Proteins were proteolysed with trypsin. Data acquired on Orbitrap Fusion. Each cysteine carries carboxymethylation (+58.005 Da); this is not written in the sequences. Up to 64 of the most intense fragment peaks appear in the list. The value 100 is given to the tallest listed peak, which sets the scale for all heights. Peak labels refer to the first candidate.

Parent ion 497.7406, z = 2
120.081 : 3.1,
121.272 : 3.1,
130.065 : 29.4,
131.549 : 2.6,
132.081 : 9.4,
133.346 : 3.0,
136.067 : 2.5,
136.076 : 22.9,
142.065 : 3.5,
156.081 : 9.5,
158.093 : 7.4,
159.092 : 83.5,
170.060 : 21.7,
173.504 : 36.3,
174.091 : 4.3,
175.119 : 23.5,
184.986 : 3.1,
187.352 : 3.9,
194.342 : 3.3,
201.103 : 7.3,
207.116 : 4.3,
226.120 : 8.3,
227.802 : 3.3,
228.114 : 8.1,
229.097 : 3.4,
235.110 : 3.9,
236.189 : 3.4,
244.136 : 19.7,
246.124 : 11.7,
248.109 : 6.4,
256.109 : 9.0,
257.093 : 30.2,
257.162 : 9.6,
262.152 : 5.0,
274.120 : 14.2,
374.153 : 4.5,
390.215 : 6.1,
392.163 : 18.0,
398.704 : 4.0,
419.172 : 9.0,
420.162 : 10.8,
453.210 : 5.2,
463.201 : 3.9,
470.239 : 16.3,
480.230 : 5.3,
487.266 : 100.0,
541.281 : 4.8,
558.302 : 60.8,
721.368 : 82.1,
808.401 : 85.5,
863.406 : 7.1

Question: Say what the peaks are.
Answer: y1+ +R 175.119; y2+ +S 262.152; y3+ +Q 390.215; y4+ +P 487.266; y4++ 244.136; y5+ +A 558.302; y6+ +Y 721.368; y7+ +S 808.401; b2+ +WS 274.120; y1-NH3+ 158.093; y4-NH3+ 470.239; y5-NH3+ 541.281; b2-H2O+ 256.109; b3-H2O+ 419.172; a2+ 246.124; internal YA-CO 207.116; internal PQ 226.120; internal YA 235.110; Imm-Y 136.076; Imm-W 159.092

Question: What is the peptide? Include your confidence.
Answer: WSYAPQSR [99%]

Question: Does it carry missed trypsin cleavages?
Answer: Missed cleavages: none.

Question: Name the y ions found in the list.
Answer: y1, y2, y3, y4, y5, y6 and y7.

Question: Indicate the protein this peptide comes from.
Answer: Uncharacterized protein (MEDL_7520, A0A8S3QCA1), residues 54 to 61 (other genes whose proteins hold it: 1).